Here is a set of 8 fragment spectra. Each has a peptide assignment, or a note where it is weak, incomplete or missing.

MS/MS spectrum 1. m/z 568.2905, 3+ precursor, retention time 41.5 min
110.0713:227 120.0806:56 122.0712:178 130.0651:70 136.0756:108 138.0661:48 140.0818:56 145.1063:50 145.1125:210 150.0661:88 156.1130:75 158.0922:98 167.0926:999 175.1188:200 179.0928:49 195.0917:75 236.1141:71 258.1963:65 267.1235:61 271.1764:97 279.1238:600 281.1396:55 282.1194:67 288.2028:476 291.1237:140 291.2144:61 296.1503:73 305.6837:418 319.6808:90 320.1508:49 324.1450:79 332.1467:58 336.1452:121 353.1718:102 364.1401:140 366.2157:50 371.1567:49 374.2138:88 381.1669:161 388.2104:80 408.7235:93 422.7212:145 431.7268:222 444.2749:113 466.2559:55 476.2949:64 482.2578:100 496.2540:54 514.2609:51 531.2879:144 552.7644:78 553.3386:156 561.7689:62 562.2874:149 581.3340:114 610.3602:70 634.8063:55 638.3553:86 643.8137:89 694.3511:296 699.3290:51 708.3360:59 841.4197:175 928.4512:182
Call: [iTRAQ4plex]-IWHH[Carbamidomethyl]SFYNELR
Probability correct: 45%
Could also be: [iTRAQ4plex]-IWH[Carbamidomethyl]HSFYNELR (prob. 30%); something else (prob. 25%)
The site of the modification is ambiguous.
Ions assigned for the first candidate: 110.0713 -> H immonium | 120.0806 -> F immonium | 136.0756 -> Y immonium | 158.0922 -> y1-NH3 | 175.1188 -> y1 | 258.1963 -> b1 | 271.1764 -> y2-NH3 | 282.1194 -> internal H[Carbamidomethyl]S | 288.2028 -> y2 | 296.1503 -> internal WH-CO | 324.1450 -> internal WH | 332.1467 -> internal HH[Carbamidomethyl] | 388.2104 -> b4^2+ | 422.7212 -> b5-H2O^2+ | 431.7268 -> b5^2+ | 444.2749 -> b2 | 496.2540 -> b6-H2O^2+ | 514.2609 -> y4-NH3 | 531.2879 -> y4 | 552.7644 -> y8-H2O^2+ | 553.3386 -> a3 | 561.7689 -> y8^2+ | 562.2874 -> precursor-H2O^3+ | 581.3340 -> b3 | 634.8063 -> b8-H2O^2+ | 643.8137 -> b8^2+ | 694.3511 -> y5 | 699.3290 -> b9-H2O^2+ | 708.3360 -> b9^2+ | 841.4197 -> y6 | 928.4512 -> y7

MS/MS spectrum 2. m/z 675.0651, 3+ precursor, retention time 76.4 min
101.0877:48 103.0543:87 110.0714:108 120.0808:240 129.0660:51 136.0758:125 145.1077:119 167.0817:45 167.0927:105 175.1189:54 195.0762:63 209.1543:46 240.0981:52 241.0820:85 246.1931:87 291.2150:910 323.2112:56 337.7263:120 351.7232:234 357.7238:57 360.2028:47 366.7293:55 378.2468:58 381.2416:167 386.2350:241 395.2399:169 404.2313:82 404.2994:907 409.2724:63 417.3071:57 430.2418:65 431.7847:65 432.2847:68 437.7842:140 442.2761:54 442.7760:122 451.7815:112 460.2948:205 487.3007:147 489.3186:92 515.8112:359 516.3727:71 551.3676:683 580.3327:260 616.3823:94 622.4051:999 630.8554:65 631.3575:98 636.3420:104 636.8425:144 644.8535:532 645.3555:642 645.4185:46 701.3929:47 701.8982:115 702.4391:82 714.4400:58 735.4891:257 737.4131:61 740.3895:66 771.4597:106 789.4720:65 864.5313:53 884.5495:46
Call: [iTRAQ4plex]-K[iTRAQ4plex]VE[Carbamidomethyl]SLQEEIAFLK[iTRAQ4plex]
Probability correct: 75%
Could also be: something else (prob. 25%)
Ions assigned: 120.0808 -> F immonium | 145.1077 -> whole tag | 209.1543 -> b1^2+ | 291.2150 -> y1 | 351.7232 -> b3^2+ | 386.2350 -> b4-H2O^2+ | 395.2399 -> b4^2+ | 404.2994 -> y2 | 417.3071 -> b1 | 442.7760 -> b5-H2O^2+ | 451.7815 -> b5^2+ | 515.8112 -> b6^2+ | 516.3727 -> b2 | 551.3676 -> y3 | 580.3327 -> b7^2+ | 622.4051 -> y4 | 636.3420 -> b8-NH3^2+ | 636.8425 -> b8-NH3^2+ 13C | 644.8535 -> b8^2+ | 645.3555 -> b8^2+ 13C | 701.3929 -> b9^2+ | 702.4391 -> b3 | 735.4891 -> y5 | 771.4597 -> b4-H2O | 789.4720 -> b4 | 864.5313 -> y6 | 884.5495 -> b5-H2O

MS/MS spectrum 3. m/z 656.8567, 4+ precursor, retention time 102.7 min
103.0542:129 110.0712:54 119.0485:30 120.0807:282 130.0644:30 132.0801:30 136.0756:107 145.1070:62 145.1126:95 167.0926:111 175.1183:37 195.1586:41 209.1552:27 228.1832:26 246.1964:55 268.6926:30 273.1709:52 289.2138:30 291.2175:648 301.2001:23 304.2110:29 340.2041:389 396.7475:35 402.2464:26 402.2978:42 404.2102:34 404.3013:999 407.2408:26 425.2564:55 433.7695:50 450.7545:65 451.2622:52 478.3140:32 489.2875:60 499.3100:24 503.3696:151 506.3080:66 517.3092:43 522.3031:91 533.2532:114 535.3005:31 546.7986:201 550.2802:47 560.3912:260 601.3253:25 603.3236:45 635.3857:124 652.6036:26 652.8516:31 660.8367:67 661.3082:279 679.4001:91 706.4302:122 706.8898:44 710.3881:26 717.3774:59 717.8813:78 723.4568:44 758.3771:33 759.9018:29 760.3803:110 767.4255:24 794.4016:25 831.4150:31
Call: [iTRAQ4plex]-K[iTRAQ4plex]FDLGQDVIDFTGH[Carbamidomethyl]ALALYR
Probability correct: 70%
Could also be: something else (prob. 30%)
Ions assigned: 110.0712 -> H immonium | 120.0807 -> F immonium | 136.0756 -> Y immonium | 175.1183 -> y1 | 209.1552 -> b1^2+ | 340.2041 -> b3^2+ | 396.7475 -> b4^2+ | 425.2564 -> b5^2+ | 450.7545 -> y7^2+ | 451.2622 -> y3 | 489.2875 -> b6^2+ | 522.3031 -> y4 | 546.7986 -> b7^2+ | 603.3236 -> y10^2+ | 635.3857 -> y5 | 652.6036 -> precursor-NH3^4+ | 652.8516 -> precursor-NH3^4+ 13C | 660.8367 -> y11^2+ | 679.4001 -> b3 | 710.3881 -> b10^2+ | 717.3774 -> y12^2+ | 717.8813 -> y12^2+ 13C

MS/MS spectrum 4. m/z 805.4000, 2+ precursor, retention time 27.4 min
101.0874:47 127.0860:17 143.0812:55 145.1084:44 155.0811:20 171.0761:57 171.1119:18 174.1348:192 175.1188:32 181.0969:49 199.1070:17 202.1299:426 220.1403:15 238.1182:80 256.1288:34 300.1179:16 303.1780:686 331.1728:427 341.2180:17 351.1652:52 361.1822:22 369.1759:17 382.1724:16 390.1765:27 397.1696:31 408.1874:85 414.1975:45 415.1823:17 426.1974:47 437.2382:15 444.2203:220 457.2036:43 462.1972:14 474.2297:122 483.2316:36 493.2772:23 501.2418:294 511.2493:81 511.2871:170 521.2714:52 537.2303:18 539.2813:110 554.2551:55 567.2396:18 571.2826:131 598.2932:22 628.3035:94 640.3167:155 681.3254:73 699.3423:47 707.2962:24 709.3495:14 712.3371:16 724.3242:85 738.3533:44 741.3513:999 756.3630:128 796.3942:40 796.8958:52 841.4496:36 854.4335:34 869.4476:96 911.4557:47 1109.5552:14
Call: [iTRAQ4plex]-GEP[Oxidation]GPTGLP[Oxidation]GPP[Oxidation]GER
Probability correct: 75%
Could also be: something else (prob. 25%)
Ions assigned: 127.0860 -> internal GP-CO | 143.0812 -> internal P[Oxidation]G-CO | 145.1084 -> whole tag | 155.0811 -> internal GP | 171.0761 -> internal P[Oxidation]G | 171.1119 -> internal GL | 174.1348 -> a1 | 175.1188 -> y1 | 181.0969 -> internal PT-H2O | 199.1070 -> internal PT | 202.1299 -> b1 | 238.1182 -> internal GPT-H2O | 256.1288 -> internal GPT | 300.1179 -> internal EP[Oxidation]G | 303.1780 -> a2 | 331.1728 -> b2 | 361.1822 -> y3 | 369.1759 -> internal P[Oxidation]GPT | 397.1696 -> internal EP[Oxidation]GP | 426.1974 -> internal P[Oxidation]GPTG | 444.2203 -> b3 | 457.2036 -> y4-NH3 | 474.2297 -> y4 | 483.2316 -> b4-H2O | 501.2418 -> b4 | 539.2813 -> internal P[Oxidation]GPTGL | 554.2551 -> y5-NH3 | 567.2396 -> internal P[Oxidation]GPP[Oxidation]GE | 571.2826 -> y5 | 598.2932 -> b5 | 628.3035 -> y6 | 640.3167 -> y13^2+ | 681.3254 -> b6-H2O | 699.3423 -> b6 | 724.3242 -> y7-NH3 | 738.3533 -> b7-H2O | 741.3513 -> y7 | 756.3630 -> b7 | 796.3942 -> precursor-H2O^2+ | 796.8958 -> precursor-H2O^2+ 13C | 841.4496 -> a8 | 854.4335 -> y8 | 869.4476 -> b8 | 911.4557 -> y9 | 1109.5552 -> y11

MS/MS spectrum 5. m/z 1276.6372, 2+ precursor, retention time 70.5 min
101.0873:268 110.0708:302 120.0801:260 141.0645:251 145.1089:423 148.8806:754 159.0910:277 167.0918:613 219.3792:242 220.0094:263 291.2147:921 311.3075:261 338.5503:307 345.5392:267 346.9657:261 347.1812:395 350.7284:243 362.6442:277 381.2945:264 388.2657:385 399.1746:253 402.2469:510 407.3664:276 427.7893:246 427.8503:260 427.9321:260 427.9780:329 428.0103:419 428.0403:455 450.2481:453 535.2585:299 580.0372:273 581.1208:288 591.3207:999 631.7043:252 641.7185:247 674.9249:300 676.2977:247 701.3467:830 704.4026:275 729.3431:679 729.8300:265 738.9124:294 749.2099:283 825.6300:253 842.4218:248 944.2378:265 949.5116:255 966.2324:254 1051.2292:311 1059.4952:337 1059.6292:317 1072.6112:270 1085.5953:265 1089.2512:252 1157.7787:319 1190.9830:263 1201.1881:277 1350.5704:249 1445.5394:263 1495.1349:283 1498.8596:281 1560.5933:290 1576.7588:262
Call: [iTRAQ4plex]-EGFGH[Carbamidomethyl]LSPTGTTEFWLGNEK[iTRAQ4plex]
Probability correct: 35%
Could also be: [iTRAQ4plex]-E[Carbamidomethyl]GFGHLSPTGTTEFWLGNEK[iTRAQ4plex] (prob. 5%); something else (prob. 60%)
The site of the modification is ambiguous.
Ions assigned for the first candidate: 110.0708 -> H immonium | 120.0801 -> F immonium | 145.1089 -> whole tag | 159.0910 -> W immonium | 291.2147 -> y1 | 399.1746 -> internal FGH[Carbamidomethyl] | 402.2469 -> y2-H2O | 450.2481 -> a3 | 535.2585 -> b4 | 591.3207 -> y4 | 701.3467 -> a5 | 704.4026 -> y5 | 729.3431 -> b5 | 842.4218 -> b6

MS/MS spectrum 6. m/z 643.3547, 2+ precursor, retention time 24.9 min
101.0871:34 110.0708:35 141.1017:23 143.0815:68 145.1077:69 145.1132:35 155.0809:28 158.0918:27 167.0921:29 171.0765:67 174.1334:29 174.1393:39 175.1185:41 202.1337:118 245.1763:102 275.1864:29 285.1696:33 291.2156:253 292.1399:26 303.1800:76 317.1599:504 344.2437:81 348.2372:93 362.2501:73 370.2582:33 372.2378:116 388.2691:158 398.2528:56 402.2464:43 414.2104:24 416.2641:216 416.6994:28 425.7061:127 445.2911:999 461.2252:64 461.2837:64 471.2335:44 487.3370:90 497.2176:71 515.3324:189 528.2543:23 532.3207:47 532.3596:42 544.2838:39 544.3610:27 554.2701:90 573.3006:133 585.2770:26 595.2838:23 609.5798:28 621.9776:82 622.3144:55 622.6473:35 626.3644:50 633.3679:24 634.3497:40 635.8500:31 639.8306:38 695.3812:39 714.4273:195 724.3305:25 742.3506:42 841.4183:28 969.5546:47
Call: [iTRAQ4plex]-GDPGTP[Oxidation]GVPGK[iTRAQ4plex]
Probability correct: 75%
Could also be: something else (prob. 25%)
Ions assigned: 143.0815 -> internal P[Oxidation]G-CO | 155.0809 -> internal PG | 171.0765 -> internal P[Oxidation]G | 174.1334 -> a1 | 202.1337 -> b1 | 291.2156 -> y1 | 317.1599 -> b2 | 348.2372 -> y2 | 414.2104 -> b3 | 445.2911 -> y3 | 471.2335 -> b4 | 544.3610 -> y4 | 554.2701 -> b5-H2O | 634.3497 -> precursor-H2O^2+ | 714.4273 -> y6 | 742.3506 -> b7 | 841.4183 -> b8 | 969.5546 -> y9

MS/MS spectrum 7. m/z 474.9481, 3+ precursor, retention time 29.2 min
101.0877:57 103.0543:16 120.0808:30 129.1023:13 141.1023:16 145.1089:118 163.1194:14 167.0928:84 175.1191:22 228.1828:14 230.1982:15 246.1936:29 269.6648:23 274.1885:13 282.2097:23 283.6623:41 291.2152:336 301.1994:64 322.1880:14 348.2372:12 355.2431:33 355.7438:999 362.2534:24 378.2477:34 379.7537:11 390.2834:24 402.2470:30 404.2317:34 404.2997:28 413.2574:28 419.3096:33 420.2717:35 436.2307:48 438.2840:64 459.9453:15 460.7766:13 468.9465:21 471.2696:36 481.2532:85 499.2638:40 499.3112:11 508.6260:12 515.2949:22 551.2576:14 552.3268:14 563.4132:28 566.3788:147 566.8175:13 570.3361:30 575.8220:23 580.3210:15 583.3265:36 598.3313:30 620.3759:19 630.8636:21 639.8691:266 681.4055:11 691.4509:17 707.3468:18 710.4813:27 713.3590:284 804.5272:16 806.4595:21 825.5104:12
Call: [iTRAQ4plex]-LD[Dehydrated]GSVDFK[iTRAQ4plex]K[iTRAQ4plex]
Probability correct: 65%
Could also be: [iTRAQ4plex]-LDGS[Dehydrated]VDFK[iTRAQ4plex]K[iTRAQ4plex] (prob. 25%)
The site of the modification is ambiguous.
Taxon: Homo sapiens
Ions assigned for the first candidate: 120.0808 -> F immonium | 145.1089 -> whole tag | 230.1982 -> a1 | 274.1885 -> y1-NH3 | 282.2097 -> y2^2+ | 291.2152 -> y1 | 355.7438 -> y3^2+ | 413.2574 -> y4^2+ | 420.2717 -> internal FK[iTRAQ4plex] | 468.9465 -> precursor-H2O^3+ | 471.2696 -> a4 | 481.2532 -> b4-H2O | 499.2638 -> b4 | 563.4132 -> y2 | 566.8175 -> b8^2+ | 570.3361 -> a5 | 580.3210 -> b5-H2O | 583.3265 -> y8^2+ | 598.3313 -> b5 | 710.4813 -> y3 | 713.3590 -> b6 | 825.5104 -> y4

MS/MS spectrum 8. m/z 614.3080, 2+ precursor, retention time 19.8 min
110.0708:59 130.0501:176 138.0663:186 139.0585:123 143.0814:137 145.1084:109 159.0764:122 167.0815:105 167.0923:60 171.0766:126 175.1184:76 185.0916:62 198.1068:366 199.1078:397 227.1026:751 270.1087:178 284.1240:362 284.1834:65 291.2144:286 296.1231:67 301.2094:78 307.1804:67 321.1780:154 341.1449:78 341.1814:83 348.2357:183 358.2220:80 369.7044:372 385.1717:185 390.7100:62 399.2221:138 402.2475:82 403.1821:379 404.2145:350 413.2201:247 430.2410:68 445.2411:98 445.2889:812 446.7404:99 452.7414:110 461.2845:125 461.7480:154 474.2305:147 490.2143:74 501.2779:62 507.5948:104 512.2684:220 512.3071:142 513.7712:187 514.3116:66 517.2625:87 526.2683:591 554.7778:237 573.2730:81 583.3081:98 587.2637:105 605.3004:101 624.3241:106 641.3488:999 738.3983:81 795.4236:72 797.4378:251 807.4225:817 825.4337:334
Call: [iTRAQ4plex]-RPGGEPSPEGT
Probability correct: 99%
Could also be: none
Monoisotopic mass: 1226.6013 Da
Mass error: +0.1 ppm
Backbone bonds with an ion: 8 of 10
Taxon: Homo sapiens
Termini: one end was not made by the enzyme
Ions assigned: 145.1084 -> whole tag | 159.0764 -> y2-H2O | 167.0815 -> internal PS-H2O | 185.0916 -> internal PS | 199.1078 -> internal EP-CO | 227.1026 -> internal EP | 284.1240 -> internal GEP | 301.2094 -> b1 | 321.1780 -> b5^2+ | 341.1449 -> internal PGGE | 369.7044 -> b6^2+ | 385.1717 -> y4-H2O | 403.1821 -> y4 | 404.2145 -> b7-H2O^2+ | 413.2201 -> b7^2+ | 452.7414 -> b8-H2O^2+ | 461.7480 -> b8^2+ | 490.2143 -> y5 | 512.3071 -> b4 | 517.2625 -> b9-H2O^2+ | 526.2683 -> b9^2+ | 554.7778 -> b10^2+ | 587.2637 -> y6 | 605.3004 -> precursor-H2O^2+ | 624.3241 -> b5-NH3 | 641.3488 -> b5 | 738.3983 -> b6 | 797.4378 -> a7 | 807.4225 -> b7-H2O | 825.4337 -> b7

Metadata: The biological source of the sample is Homo sapiens. Experimental condition: material: brain vessel tissue; groups in itraq mix: control and three intracranial aneurysm subgroups (pooled). Enzyme: trypsin. Which instrument and fragmentation? LTQ Orbitrap and HCD.